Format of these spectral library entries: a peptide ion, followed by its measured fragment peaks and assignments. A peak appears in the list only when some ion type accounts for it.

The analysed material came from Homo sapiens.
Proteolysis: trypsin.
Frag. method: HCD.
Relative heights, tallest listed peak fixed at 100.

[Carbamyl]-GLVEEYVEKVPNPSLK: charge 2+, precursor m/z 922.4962
(129.102 : 15) <y1-H2O>
(130.086 : 5) <y1-NH3>
(136.076 : 9) <imm(Y)>
(147.113 : 9) <y1>
(167.081 : 4) <int. PS-H2O>
(185.092 : 3) <int. PS>
(185.164 : 3) <int. LV-CO>
(186.123 : 13) <a2>
(201.123 : 5) <int. SL>
(212.103 : 8) <int. PN>
(213.160 : 3) <int. LV>
(214.118 : 67) <b2>
(229.118 : 16) <int. VE>
(235.144 : 3) <int. YV-CO>
(240.134 : 6) <int. EK-H2O>
(242.186 : 3) <y2-H2O>
(258.144 : 5) <int. EK>
(259.092 : 16) <int. EE>
(260.197 : 9) <y2>
(263.139 : 3) <int. YV>
(265.118 : 2) <int. EY-CO>
(280.165 : 4) <int. PSL-H2O>
(285.192 : 12) <a3>
(293.113 : 2) <int. EY>
(298.175 : 3) <int. PSL>
(313.187 : 66) <b3>
(342.202 : 3) <int. LVE>
(347.228 : 5) <y3>
(357.213 : 6) <int. VEK>
(358.160 : 14) <int. VEE>
(374.171 : 3) <int. EYV-H2O>
(392.180 : 4) <int. EYV>
(396.186 : 5) <int. PNPS>
(404.145 : 3) <int. EEY-H2O>
(422.155 : 10) <int. EEY>
(426.270 : 5) <y4-H2O>
(442.229 : 37) <b4>
(444.281 : 48) <y4>
(456.280 : 2) <int. VEKV>
(471.244 : 3) <int. LVEE>
(509.270 : 5) <int. PNPSL>
(520.276 : 2) <int. YVEK>
(521.224 : 8) <int. VEEY>
(541.299 : 2) <y5-NH3>
(558.325 : 7) <y5>
(571.271 : 27) <b5>
(637.364 : 8) <y11^2>
(638.351 : 5) <y6-NH3>
(655.376 : 100) <y6>
(701.881 : 2) <y12^2>
(702.381 : 2) <y12^2 13C>
(734.335 : 10) <b6>
(736.436 : 3) <y7-H2O>
(754.444 : 21) <y7>
(766.399 : 4) <y13^2>
(833.400 : 4) <b7>
(882.539 : 16) <y8>
(913.978 : 4) <parent-NH3^2>
(993.573 : 5) <y9-H2O>
(1011.582 : 27) <y9>
(1110.651 : 17) <y10>
(1172.578 : 3) <b10-NH3>
(1189.608 : 8) <b10>
(1273.713 : 14) <y11>
(1384.749 : 3) <y12-H2O>
(1400.708 : 4) <b12>
(1402.755 : 11) <y12>
(1513.781 : 2) <y13-H2O>
(1531.798 : 13) <y13>
Assignment confidence: 0.99